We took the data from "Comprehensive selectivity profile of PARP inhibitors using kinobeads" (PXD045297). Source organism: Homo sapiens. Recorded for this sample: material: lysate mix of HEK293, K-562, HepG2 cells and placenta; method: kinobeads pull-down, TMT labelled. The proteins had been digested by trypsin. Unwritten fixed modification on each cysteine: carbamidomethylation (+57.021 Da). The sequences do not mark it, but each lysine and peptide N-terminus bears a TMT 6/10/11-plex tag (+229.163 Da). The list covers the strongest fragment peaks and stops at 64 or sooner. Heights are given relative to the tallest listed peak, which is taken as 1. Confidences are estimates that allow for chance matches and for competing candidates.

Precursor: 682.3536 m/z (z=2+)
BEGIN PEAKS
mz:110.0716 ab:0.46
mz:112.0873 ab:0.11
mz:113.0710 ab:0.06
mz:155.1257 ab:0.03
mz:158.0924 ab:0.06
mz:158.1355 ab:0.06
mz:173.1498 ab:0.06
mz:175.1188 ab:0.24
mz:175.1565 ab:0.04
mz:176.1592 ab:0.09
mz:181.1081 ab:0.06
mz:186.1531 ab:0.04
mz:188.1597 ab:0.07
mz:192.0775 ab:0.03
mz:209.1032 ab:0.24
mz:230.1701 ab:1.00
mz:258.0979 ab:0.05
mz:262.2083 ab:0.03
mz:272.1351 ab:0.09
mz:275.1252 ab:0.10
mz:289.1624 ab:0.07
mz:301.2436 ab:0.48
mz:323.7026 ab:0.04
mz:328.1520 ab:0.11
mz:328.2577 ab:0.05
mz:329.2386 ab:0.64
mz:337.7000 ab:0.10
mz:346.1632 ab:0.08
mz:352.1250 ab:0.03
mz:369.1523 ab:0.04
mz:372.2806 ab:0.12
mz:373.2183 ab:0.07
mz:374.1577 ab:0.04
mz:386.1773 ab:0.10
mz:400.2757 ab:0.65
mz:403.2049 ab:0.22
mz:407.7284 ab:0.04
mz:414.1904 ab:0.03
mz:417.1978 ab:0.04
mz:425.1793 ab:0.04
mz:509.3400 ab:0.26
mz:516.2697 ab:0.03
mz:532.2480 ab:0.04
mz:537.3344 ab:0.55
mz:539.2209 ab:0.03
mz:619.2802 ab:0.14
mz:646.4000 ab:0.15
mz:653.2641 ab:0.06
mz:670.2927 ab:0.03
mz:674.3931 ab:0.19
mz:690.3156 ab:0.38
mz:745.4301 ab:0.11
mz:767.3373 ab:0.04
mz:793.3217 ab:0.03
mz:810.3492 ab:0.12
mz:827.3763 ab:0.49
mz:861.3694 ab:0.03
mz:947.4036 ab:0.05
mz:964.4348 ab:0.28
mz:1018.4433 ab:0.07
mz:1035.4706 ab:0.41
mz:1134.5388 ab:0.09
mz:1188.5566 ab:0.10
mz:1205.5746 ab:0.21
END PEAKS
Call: VAHHASENNR (confidence 0.99)
Calculated monoisotopic mass: 1362.6955 Da
Matched intensity: 83%
Cleavages seen: 9 of 9
Species: Homo sapiens
Precursor neutral mass: 1362.693 Da
Residues the ladder does not order: none
Fragment ions: 110.0716 -> H immonium; 112.0873 -> R-NH3 immonium; 158.0924 -> y1-NH3+; 175.1188 -> y1+; 181.1081 -> internal-AH-CO; 209.1032 -> internal-AH; 230.1701 -> cleaved tag; 272.1351 -> y2-NH3+; 275.1252 -> internal-HH; 289.1624 -> y2+; 301.2436 -> a1+; 329.2386 -> b1+; 346.1632 -> internal-AHH; 372.2806 -> a2+; 373.2183 -> b5++; 386.1773 -> y3-NH3+; 400.2757 -> b2+; 403.2049 -> y3+; 407.7284 -> b6-H2O++; 414.1904 -> y7++; 417.1978 -> internal-AHHA; 425.1793 -> internal-HASE; 509.3400 -> a3+; 532.2480 -> y4+; 537.3344 -> b3+; 619.2802 -> y5+; 646.4000 -> a4+; 674.3931 -> b4+; 690.3156 -> y6+; 745.4301 -> b5+; 810.3492 -> y7-NH3+; 827.3763 -> y7+; 947.4036 -> y8-NH3+; 964.4348 -> y8+; 1018.4433 -> y9-NH3+; 1035.4706 -> y9+